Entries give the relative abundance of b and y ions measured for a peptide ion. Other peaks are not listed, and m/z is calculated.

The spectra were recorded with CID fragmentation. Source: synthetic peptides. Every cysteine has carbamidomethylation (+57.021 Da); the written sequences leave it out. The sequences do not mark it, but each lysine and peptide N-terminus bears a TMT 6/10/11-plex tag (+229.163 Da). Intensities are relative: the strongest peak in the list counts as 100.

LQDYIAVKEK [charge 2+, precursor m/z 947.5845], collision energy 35
343.254(10) b1
376.276(19) y1
471.313(14) b2
505.318(14) y2
516.845(6) y5 2+
573.387(3) y6 2+
586.340(100) b3
654.918(54) y7 2+
695.429(12) b8 2+
712.432(5) y8 2+
749.403(25) b4
759.950(26) b9 2+
776.461(12) y9 2+
862.487(76) b5
933.524(28) b6
961.645(19) y4
1032.682(65) y5
1145.766(20) y6
1308.829(80) y7
1389.851(11) b8
1423.856(13) y8
1518.893(16) b9
1551.915(12) y9

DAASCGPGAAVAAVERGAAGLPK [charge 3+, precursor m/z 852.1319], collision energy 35
345.197(23) b1
376.276(19) y1
393.258(4) y6 2+
416.234(18) b2
473.328(93) y2
487.271(28) b3
499.819(26) y8 2+
564.340(5) y9 2+
574.303(18) b4
586.413(9) y3
613.875(7) y10 2+
643.434(21) y4
649.393(7) y11 2+
684.912(9) y12 2+
714.471(19) y5
734.334(25) b5
769.964(12) y14 2+
785.508(14) y6
791.356(28) b6
805.483(12) y15 2+
833.994(61) y16 2+
842.530(42) y7
882.520(32) y17 2+
885.444(14) b17 2+
888.408(9) b7
911.031(37) y18 2+
920.962(23) b18 2+
945.430(9) b8
956.481(37) b19 2+
984.992(39) b20 2+
991.046(19) y19 2+
998.631(7) y8
1016.467(14) b9
1034.562(63) y20 2+
1041.534(100) b21 2+
1070.081(51) y21 2+
1087.504(12) b10
1090.060(4) b22 2+
1105.599(37) y22 2+
1127.673(7) y9
1186.572(16) b11
1226.742(5) y10
1257.609(9) b12
1297.779(4) y11
1328.647(14) b13
1368.816(9) y12
1427.715(5) b14
1467.885(4) y13
1538.922(4) y14
1556.758(7) b15
1666.980(2) y16

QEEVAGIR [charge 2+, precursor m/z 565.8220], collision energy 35
175.119(21) y1
288.203(2) y2
345.224(6) y3
358.229(32) b1
416.262(12) y4
487.271(44) b2
515.330(56) y5
616.314(72) b3
644.373(39) y6
715.382(49) b4
773.415(41) y7
786.419(43) b5
843.441(100) b6
956.525(53) b7

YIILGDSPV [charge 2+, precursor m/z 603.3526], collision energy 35
215.139(47) y2
302.171(14) y3
393.234(3) b1
417.198(2) y4
474.219(13) y5
506.318(5) b2
587.304(34) y6
619.402(35) b3
700.388(2) y7
732.486(31) b4
789.507(4) b5
904.534(23) b6
991.566(100) b7

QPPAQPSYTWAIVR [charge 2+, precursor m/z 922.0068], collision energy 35
358.229(49) b1
455.282(3) b2
458.309(2) y4
546.795(1) y9 2+
623.371(4) b4
644.388(2) y5
694.870(4) y12 2+
743.396(100) y13 2+
745.436(3) y6
751.430(17) b5
908.499(1) y7
995.531(1) y8
1092.584(32) y9
1098.578(2) b8
1199.626(2) b9
1220.642(5) y10
1291.679(4) y11
1385.705(1) b10
1388.732(10) y12
1456.742(2) b11
1485.785(92) y13
1569.826(2) b12
1668.895(3) b13

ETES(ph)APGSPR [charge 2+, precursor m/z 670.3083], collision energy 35
272.172(19) y2
359.204(17) y3
376.160(2) y7 2+
416.225(4) y4
460.260(6) b2
513.278(85) y5
584.315(100) y6
589.303(26) b3
751.313(9) y7
756.301(5) b4
827.339(5) b5
981.404(8) y9
1068.445(5) b8
1165.498(2) b9

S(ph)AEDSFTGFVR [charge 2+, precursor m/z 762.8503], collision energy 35
274.187(2) y2
397.169(12) b1
407.216(1) y7 2+
421.256(2) y3
464.730(3) y8 2+
468.206(3) b2
478.277(11) y4
529.251(4) y9 2+
564.770(3) y10 2+
579.325(13) y5
597.248(11) b3
712.275(64) b4
726.393(19) y6
799.307(5) b5
813.425(100) y7
928.452(26) y8
946.376(3) b6
1047.423(1) b7
1057.495(10) y9
1104.445(5) b8
1128.532(33) y10
1251.513(24) b9
1350.582(10) b10